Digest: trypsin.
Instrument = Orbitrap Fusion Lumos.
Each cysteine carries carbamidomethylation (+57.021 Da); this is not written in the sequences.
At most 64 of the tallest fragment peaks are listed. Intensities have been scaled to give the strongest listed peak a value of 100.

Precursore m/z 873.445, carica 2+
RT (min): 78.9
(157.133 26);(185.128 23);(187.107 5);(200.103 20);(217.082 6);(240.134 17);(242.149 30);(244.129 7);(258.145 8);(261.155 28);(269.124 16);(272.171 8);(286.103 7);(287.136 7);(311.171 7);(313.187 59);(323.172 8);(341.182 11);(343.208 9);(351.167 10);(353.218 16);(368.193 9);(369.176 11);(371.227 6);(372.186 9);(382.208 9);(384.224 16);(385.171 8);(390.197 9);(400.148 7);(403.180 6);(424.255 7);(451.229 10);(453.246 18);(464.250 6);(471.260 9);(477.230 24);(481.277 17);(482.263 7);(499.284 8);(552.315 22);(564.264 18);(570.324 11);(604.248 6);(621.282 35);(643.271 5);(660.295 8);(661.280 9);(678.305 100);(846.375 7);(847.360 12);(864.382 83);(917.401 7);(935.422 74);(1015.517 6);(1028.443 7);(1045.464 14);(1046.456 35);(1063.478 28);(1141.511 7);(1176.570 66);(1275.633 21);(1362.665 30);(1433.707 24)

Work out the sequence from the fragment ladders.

Since the precursor at m/z 873.445 has charge 2+, its neutral mass is 1744.875 Da.

y ladder as read from the C-terminus, with water plus a proton (19.018) as the base:
y2 261.155: +242.137 = a gap (could be E + L/I, or K + N, in either order)
y3 390.197: +129.042 = E
y4 477.230: +87.033 = S
y5 564.264: +87.034 = S
y6 621.282: +57.018 = G
y7 678.305: +57.023 = G
y8 864.382: +186.077 = W
y9 935.422: +71.040 = A
y10 1063.478: +128.056 = Q
y11 1176.570: +113.092 = L/I
y12 1275.633: +99.063 = V
y13 1362.665: +87.032 = S
y14 1433.707: +71.042 = A
From the last y ion to the intact peptide (MH+): 312.18 = a gap, left open

From the N-terminus, the b series, with one proton (1.007) as its origin:
b2 185.128: +184.121 = a gap (could be A + L/I, in either order)
b3 313.187: +128.059 = Q
b4 384.224: +71.037 = A
b5 471.260: +87.036 = S
b6 570.324: +99.064 = V

Partial sequence: [gap 184.121]QASVLQAWGGSSE[gap 242.137]. L is written for L/I.

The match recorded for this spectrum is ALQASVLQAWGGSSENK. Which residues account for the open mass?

184.121 = AL (calculated 184.121)
242.137 = NK (calculated 242.138)
Whole peptide: calculated 1744.874 Da, measured 1744.875.

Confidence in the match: 0.99
Fragment ions: 157.133 a2 | 185.128 b2 | 187.107 int. SV | 200.103 int. QA | 217.082 int. SE | 240.134 int. ASV-H2O | 242.149 int. LQ | 244.129 y2-NH3 | 258.145 int. ASV | 261.155 y2 | 269.124 int. QAS-H2O | 287.136 int. QAS | 313.187 b3 | 371.227 int. ASVL | 372.186 y3-H2O | 384.224 b4 | 390.197 y3 | 453.246 b5-H2O | 471.260 b5 | 477.230 y4 | 552.315 b6-H2O | 564.264 y5 | 570.324 b6 | 621.282 y6 | 660.295 y7-H2O | 661.280 y7-NH3 | 678.305 y7 | 846.375 y8-H2O | 847.360 y8-NH3 | 864.382 y8 | 935.422 y9 | 1045.464 y10-H2O | 1046.456 y10-NH3 | 1063.478 y10 | 1176.570 y11 | 1275.633 y12 | 1362.665 y13 | 1433.707 y14